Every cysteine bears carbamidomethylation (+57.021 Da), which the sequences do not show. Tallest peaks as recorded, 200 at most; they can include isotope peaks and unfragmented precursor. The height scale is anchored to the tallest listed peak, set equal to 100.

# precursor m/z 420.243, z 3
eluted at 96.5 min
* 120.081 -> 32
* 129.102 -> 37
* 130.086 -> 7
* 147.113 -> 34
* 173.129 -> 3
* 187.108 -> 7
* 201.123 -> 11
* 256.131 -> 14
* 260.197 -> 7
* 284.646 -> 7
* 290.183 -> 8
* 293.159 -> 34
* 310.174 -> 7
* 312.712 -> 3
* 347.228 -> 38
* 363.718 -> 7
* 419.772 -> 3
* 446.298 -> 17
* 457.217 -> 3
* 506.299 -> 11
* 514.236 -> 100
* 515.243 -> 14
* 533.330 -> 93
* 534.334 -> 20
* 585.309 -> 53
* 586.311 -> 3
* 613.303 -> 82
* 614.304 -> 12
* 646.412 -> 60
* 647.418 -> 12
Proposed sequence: GRNEGVLSVSLK - almost certain
Formula: C53H95N17O18
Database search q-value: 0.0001
Protein match: Transcriptional accessory protein (yhgF, Q88R88)
Taxon: Pseudomonas putida
Neutral mass: 1257.707 Da
Matched peaks: 129.102 -> y1-H2O, 130.086 -> y1-NH3, 147.113 -> y1, 173.129 -> internal LS-CO, 187.108 -> internal SV, 201.123 -> internal LS, 260.197 -> y2, 347.228 -> y3, 446.298 -> y4, 457.217 -> b4, 514.236 -> b5, 515.243 -> b5 iso1, 533.330 -> y5, 534.334 -> y5 iso1, 585.309 -> a6, 586.311 -> a6 iso1, 613.303 -> b6, 614.304 -> b6 iso1, 646.412 -> y6, 647.418 -> y6 iso1

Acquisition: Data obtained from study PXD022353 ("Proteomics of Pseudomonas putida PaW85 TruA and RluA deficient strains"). This one is from Pseudomonas putida KT2440. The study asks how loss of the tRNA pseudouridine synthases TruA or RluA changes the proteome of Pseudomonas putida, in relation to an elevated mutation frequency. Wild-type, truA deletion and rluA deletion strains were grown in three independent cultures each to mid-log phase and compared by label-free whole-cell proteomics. Sample details: strain: PaW85 (KT2440 isogenic); material: whole cells; genotype: rluA deletion; medium: M9 glucose + casamino acids; time: mid-log phase. Digestion protease: trypsin. Analysis was carried out on LTQ Orbitrap XL.